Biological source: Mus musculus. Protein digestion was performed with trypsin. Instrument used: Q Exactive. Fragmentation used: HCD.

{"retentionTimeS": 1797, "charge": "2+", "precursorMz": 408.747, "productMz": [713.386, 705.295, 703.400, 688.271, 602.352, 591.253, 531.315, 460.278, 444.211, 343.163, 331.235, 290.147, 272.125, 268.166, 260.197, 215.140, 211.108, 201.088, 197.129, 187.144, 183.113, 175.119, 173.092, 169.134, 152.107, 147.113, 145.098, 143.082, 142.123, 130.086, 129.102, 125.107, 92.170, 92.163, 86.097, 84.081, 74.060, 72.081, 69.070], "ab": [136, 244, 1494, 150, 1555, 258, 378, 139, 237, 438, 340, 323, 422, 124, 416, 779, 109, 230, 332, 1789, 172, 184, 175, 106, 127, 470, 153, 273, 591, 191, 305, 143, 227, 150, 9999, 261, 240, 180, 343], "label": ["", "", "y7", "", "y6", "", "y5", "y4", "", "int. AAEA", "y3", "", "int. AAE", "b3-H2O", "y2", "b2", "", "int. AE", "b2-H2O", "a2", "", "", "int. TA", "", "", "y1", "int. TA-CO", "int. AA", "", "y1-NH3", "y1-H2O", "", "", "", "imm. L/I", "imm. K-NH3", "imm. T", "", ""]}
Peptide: ITAAEALK
ID confidence: very high, 99%
Modified residues: none | Chemical formula: C36H65N9O12 | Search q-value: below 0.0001